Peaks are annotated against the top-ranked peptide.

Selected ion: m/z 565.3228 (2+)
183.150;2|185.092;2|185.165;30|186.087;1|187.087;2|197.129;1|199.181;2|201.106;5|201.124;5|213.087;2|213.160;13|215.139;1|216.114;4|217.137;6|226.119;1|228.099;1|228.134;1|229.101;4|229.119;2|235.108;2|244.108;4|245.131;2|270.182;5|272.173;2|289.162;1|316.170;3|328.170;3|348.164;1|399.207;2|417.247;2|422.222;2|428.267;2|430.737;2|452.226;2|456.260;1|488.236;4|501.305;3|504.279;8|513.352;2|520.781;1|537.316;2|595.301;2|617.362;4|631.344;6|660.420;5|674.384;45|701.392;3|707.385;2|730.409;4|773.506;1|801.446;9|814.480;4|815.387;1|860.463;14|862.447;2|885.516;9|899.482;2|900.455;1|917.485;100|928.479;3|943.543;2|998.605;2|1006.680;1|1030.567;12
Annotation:
417.247: y3
504.279: y4
617.362: y5
674.384: y6
860.463: y7
430.737: y7 2+
917.485: y8
1030.567: y9
213.160: b2
270.182: b3
456.260: b4
422.222: y7-NH3 2+
899.482: y8-H2O
900.455: y8-NH3
185.165: a2
428.267: a4
201.124: internal-LS
216.114: internal-GW-CO
244.108: internal-GW
Peptide: VLGWGLSLER (prob. 99%)
Molecular formula: C52H84N14O14; Calculated monoisotopic mass: 1128.6291 Da; Precursor mass error: +1.7 ppm; Bond coverage: 7 of 9; Source protein: Phenylalanine--tRNA ligase alpha subunit (FRS2, P15625); Protein positions: 456-465; Protein's organism: Saccharomyces cerevisiae; Order not fixed by the main ion series: L8-R10

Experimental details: The biological material was derived from Saccharomyces cerevisiae. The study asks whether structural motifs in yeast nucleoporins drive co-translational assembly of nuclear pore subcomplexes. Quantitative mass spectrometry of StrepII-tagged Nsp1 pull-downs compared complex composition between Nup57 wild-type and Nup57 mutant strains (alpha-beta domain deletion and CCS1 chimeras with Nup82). Recorded for this sample: material: affinity pull-down eluate. Cleavage enzyme: trypsin. MS used: Orbitrap Fusion Lumos. Peaks come from MaxQuant's processed lists, in which most multiply charged fragments are given as 1+.